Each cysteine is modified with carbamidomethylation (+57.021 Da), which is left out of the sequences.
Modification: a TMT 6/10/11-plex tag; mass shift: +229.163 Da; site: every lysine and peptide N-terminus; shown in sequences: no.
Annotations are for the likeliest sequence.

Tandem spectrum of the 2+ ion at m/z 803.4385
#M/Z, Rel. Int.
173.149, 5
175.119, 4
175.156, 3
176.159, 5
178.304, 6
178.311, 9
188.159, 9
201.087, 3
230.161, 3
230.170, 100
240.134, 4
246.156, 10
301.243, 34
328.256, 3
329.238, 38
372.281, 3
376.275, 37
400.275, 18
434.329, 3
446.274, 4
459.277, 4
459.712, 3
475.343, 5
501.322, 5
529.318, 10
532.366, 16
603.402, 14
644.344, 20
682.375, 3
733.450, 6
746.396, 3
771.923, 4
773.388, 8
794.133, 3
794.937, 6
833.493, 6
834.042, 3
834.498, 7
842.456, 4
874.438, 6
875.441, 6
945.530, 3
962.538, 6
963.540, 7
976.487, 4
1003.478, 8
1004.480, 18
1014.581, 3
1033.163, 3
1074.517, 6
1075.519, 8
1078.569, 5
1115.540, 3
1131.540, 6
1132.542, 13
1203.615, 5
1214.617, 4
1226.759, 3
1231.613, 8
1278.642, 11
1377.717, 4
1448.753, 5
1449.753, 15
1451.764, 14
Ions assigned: y1 +K 376.275; y2 +V 475.343; y3 +G 532.366; y4 +A 603.402; y6 +TE 833.493; y7 +E 962.538; b1 +V 329.238; b2 +A 400.275; b3 +E 529.318; b4 +D 644.344; b5 +E 773.388; b6 +T 874.438; b7 +E 1003.478; b8 +A 1074.517; b9 +G 1131.540; a1 301.243; a2 372.281; a3 501.322; internal-AE 201.087; intact tag 230.170; b6 M+1 875.441
Shortlist:
* VAEDETEAGVK (0.99)
Chemical formula: C63[13C]8H118N14[15N]2O25 | Mass error: -2.4 ppm | Matched intensity: 59% | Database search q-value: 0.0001 | Protein match: Amino acid transporter heavy chain SLC3A2 (Slc3a2, P10852) | Residues: 43-53 | Precursor neutral mass: 1604.862 Da

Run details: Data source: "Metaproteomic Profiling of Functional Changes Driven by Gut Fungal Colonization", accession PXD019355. Species: Mus musculus. Experimental condition: material: jejunal tissue. The protease here was trypsin. Setup: Orbitrap Fusion Lumos, HCD.